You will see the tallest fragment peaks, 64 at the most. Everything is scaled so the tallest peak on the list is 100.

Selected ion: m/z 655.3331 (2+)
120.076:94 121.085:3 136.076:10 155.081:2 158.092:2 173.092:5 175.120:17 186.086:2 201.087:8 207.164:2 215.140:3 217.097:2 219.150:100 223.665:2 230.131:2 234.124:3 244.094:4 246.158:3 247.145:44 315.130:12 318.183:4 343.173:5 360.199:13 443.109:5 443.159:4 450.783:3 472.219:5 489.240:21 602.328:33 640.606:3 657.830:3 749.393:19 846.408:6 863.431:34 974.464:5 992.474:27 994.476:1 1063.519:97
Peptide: FVAENFLENAR
Posterior probability: 99%
Could also be: none found
Modified residues: none
Formula: C59H88N16O18
Calculated mass: 1308.6463 Da
Precursor error: +4.1 ppm
Cleavages seen: 9 of 10
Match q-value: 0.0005
Protein match: Uridine phosphorylase (HMPREF9195_00019, A0AA87NT45)
Location: 27-37
Neutral mass: 1308.652 Da
Order not shown by the fragments: F1-V2
Peak identities:
  158.092 y1-NH3
  173.092 int. AE-CO
  175.120 y1
  186.086 int. NA
  201.087 int. AE
  219.150 a2
  244.094 int. EN
  246.158 y2
  247.145 b2
  315.130 int. AEN
  318.183 b3
  343.173 y3-NH3
  360.199 y3
  472.219 y4-NH3
  489.240 y4
  602.328 y5
  749.393 y6
  846.408 y7-NH3
  863.431 y7
  974.464 y8-H2O
  992.474 y8
  1063.519 y9

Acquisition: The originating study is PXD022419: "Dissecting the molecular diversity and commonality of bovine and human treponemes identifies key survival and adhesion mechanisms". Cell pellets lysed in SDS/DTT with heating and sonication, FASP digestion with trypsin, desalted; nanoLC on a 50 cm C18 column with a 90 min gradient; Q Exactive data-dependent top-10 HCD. Sample details: material: cell pellet. Digestion was done with trypsin. Measured on Q Exactive.